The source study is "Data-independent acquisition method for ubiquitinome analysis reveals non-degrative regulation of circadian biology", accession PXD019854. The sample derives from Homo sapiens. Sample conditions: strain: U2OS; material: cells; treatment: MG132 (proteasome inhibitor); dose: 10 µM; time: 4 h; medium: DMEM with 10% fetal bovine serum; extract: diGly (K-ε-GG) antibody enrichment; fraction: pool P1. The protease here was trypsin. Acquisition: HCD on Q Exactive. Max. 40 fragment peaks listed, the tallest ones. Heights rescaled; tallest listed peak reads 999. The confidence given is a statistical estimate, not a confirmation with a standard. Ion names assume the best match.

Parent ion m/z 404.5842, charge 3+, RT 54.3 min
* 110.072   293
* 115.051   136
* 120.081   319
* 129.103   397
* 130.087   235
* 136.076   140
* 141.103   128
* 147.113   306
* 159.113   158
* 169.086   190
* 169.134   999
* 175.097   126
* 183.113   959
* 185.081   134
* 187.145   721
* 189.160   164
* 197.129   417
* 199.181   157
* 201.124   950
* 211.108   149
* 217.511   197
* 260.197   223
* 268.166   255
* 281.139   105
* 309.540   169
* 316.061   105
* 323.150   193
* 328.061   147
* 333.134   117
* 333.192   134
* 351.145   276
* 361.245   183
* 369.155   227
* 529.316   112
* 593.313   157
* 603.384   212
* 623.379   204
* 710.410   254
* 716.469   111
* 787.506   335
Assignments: 147.113 -> y1 +K; 260.197 -> y2 +L; 361.245 -> y3 +T; 603.384 -> y4 +K(+114.04); 716.469 -> y5 +I; 787.506 -> y6 +A; 129.103 -> y1-H2O; 130.087 -> y1-NH3; 211.108 -> b2-H2O; 201.124 -> a2; 268.166 -> int PVA
Top candidate: EVPVAIK(+114.04)TLK, high
PTMs: a diglycine remnant of ubiquitin on K7; Elemental formula: C55H98N14O16; From protein: Ephrin type-A receptor 2 (EPHA2, P29317); Protein positions: 640-649; Species: Homo sapiens; Observed mass: 1210.731 Da